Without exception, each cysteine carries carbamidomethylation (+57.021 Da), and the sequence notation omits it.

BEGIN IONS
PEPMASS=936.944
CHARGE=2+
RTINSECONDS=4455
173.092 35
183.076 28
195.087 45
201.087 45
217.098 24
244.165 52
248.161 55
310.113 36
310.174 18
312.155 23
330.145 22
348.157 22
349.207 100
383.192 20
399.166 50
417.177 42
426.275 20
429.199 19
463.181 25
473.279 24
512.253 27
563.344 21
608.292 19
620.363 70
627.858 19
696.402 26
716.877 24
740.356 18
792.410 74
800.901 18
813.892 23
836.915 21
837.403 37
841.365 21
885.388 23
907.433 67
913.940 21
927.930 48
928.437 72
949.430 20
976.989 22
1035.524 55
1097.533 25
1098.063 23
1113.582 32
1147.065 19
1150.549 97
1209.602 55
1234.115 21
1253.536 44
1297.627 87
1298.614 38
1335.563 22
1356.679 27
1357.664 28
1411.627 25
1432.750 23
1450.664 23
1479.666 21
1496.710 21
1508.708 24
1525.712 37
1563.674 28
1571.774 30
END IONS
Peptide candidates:
- EAFS(fo)LFDKDGDGTITTK - 0.85
- anything else - 0.15
Mods: formylation on S4 | Formula: C82H125N19O31 | Matched intensity: 50% | Bond coverage: 13 of 16 | From protein: Calmodulin-1 (CALM1, P0DP23) | Protein positions: 15-31 | Species: Homo sapiens | Observed mass: 1871.873 Da
Annotation: 173.09 -> a2+ | 183.08 -> b2-H2O+ | 201.09 -> b2+ | 248.16 -> y2+ | 330.15 -> b3-H2O+ | 348.16 -> b3+ | 349.21 -> y3+ | 463.18 -> b4+ | 563.34 -> y5+ | 620.36 -> y6+ | 792.41 -> y8+ | 836.92 -> y15++ | 907.43 -> y9+ | 927.93 -> p-H2O++ | 928.44 -> p-NH3++ | 949.43 -> b8-NH3+ | 1035.52 -> y10+ | 1150.55 -> y11+ | 1253.54 -> b11+ | 1297.63 -> y12+ | 1411.63 -> b13+ | 1508.71 -> y14-NH3+ | 1525.71 -> y14+

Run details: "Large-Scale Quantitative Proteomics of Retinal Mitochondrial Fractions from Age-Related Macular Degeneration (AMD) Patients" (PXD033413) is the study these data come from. The sample was taken from Homo sapiens. Experimental condition: material: retinal pigment epithelium, organelle-enriched fraction; clinical group: early AMD (Minnesota Grading System stage 2). Proteins were digested with trypsin. Instrument of acquisition: Orbitrap Fusion Lumos.